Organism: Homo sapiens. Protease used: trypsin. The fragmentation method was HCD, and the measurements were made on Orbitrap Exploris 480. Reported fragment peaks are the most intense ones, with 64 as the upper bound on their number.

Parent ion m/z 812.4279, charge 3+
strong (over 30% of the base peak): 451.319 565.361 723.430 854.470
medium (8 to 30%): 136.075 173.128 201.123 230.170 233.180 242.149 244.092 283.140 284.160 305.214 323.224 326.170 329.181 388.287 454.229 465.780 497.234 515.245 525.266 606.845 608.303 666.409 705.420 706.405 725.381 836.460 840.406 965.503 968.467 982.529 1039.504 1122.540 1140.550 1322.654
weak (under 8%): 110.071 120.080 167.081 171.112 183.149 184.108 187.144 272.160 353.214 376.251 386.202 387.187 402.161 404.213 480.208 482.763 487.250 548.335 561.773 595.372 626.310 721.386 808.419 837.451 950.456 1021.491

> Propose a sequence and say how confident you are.
LGTDQPLDQATISLQMGTNK[TMTpro] (prob. 99%)

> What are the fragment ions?
b2 171.112 | int(IS-CO) 173.128 | int(IS) 201.123 | int(LQ) 242.149 | int(DQ) 244.092 | b3 272.160 | whole tag 305.214 | int(PLD) 326.170 | int(SLQ) 329.181 | y4-H2O 2+ 353.214 | b4 387.187 | int(GTDQ) 402.161 | y1 451.319 | int(DQPL) 454.229 | y6-H2O 2+ 482.763 | a5 487.250 | b5-H2O 497.234 | b5 515.245 | int(PLDQA) 525.266 | y2-NH3 548.335 | y2 565.361 | int(PLDQAT) 626.310 | y3 666.409 | y4-H2O 705.420 | y4-NH3 706.405 | y4 723.430 | b7 725.381 | y5-H2O 836.460 | y5-NH3 837.451 | b8 840.406 | y5 854.470 | b9-H2O 950.456 | y6-NH3 965.503 | b9 968.467 | y6 982.529 | b10-H2O 1021.491 | b10 1039.504 | b11-H2O 1122.540 | b11 1140.550 | b13-H2O 1322.654

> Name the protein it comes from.
Calponin-1 (CNN1, P51911), residues 193 to 212.